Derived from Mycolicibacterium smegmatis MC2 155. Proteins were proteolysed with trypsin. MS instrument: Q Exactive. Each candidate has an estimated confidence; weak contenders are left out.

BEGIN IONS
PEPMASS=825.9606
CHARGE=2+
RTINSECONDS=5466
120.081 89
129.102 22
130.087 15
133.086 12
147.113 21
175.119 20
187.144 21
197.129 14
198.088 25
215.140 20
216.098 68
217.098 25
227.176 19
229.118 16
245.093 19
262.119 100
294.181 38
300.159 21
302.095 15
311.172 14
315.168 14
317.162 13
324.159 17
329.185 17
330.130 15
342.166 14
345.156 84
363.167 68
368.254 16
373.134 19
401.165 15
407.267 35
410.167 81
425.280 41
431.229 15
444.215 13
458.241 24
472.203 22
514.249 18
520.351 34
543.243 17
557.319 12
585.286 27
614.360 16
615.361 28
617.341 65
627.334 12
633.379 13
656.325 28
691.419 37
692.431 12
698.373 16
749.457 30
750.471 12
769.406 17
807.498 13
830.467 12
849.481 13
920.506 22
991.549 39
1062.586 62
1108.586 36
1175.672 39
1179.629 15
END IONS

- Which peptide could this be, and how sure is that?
  FNTLLAAADDVLLFK
Reliability: confident
Competing matches: nothing close

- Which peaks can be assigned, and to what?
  [(120.081, "imm F"), (129.102, "y1-H2O"), (130.087, "y1-NH3"), (147.113, "y1"), (245.093, "b2-NH3"), (262.119, "b2"), (294.181, "y2"), (311.172, "internal NTL-H2O"), (329.185, "internal NTL"), (330.130, "internal DDV"), (345.156, "b3-H2O"), (363.167, "b3"), (373.134, "internal AADD"), (401.165, "internal ADDV"), (407.267, "y3"), (458.241, "b4-H2O"), (520.351, "y4"), (849.481, "y7"), (920.506, "y8"), (991.549, "y9"), (1062.586, "y10"), (1175.672, "y11")]